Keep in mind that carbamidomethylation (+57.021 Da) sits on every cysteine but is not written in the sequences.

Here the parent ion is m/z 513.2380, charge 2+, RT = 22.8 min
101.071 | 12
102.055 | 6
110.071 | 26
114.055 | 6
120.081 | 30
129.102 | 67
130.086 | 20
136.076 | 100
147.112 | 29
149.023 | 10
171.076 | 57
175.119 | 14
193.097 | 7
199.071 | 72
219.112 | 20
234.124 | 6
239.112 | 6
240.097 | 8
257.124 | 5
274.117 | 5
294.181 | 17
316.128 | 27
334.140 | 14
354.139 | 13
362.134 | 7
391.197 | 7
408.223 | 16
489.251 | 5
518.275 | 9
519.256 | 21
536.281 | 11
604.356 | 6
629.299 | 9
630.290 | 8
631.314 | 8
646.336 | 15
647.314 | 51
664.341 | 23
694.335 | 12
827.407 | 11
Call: [Delta:H(2)C(2)]-DGYQQNFK
Certainty: very likely, 90%
Theoretical neutral mass: 1024.4614 Da; Mass error: +0.0 ppm; Intensity explained: 72%; Bonds covered: 6 of 7; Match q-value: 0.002; Species: Homo sapiens; Measured neutral mass: 1024.461 Da; Order not shown by the fragments: D1-G2
Fragment ions: {"147.11": "y1", "294.18": "y2", "408.22": "y3", "536.28": "y4", "664.34": "y5", "827.41": "y6", "199.07": "b2", "362.13": "b3", "129.10": "y1-H2O", "130.09": "y1-NH3", "391.20": "y3-NH3", "519.26": "y4-NH3", "647.31": "y5-NH3", "114.06": "a1", "171.08": "a2", "334.14": "a3", "257.12": "internal QQ", "101.07": "Q immonium", "120.08": "F immonium", "136.08": "Y immonium"}

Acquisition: Sample species: Homo sapiens. Enzymatic digestion was performed using trypsin. The instrument was Orbitrap Exploris 240, and the fragmentation method was HCD.